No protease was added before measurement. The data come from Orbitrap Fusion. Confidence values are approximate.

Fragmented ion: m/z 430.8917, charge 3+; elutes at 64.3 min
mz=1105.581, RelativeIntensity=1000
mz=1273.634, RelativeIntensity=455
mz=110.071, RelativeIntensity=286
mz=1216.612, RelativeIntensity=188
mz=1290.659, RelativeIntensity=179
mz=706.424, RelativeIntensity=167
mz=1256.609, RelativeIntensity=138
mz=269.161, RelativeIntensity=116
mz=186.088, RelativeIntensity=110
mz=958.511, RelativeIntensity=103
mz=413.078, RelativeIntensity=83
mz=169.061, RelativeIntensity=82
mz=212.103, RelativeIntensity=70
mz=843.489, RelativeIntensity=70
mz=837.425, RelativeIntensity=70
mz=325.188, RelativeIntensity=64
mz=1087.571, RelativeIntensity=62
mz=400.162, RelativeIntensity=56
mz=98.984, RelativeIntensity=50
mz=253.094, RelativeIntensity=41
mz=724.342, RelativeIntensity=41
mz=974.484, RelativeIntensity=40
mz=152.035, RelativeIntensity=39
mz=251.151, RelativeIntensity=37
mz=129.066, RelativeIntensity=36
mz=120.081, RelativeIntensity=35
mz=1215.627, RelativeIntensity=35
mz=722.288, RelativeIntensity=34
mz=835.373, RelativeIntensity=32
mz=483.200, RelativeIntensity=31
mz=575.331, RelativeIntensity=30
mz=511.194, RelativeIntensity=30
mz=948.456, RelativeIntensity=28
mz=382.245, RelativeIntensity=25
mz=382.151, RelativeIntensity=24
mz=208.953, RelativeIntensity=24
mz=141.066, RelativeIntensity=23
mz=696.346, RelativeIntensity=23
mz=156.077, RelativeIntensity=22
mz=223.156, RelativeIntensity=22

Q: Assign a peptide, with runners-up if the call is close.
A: GQFDHPNIIHL
Certainty: secure

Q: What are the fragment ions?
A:
- 269.16: y2
- 382.25: y3
- 706.42: y6
- 843.49: y7
- 958.51: y8
- 1105.58: y9
- 186.09: b2
- 251.15: y2-H2O
- 1087.57: y9-H2O
- 1215.63: y10-H2O
- 1216.61: y10-NH3
- 169.06: b2-NH3
- 1290.66: precursor
- 212.10: int(PN)
- 253.09: int(DH)
- 325.19: int(PNI)
- 400.16: int(FDH)
- 575.33: int(PNIIH)
- 110.07: imm(H)
- 120.08: imm(F)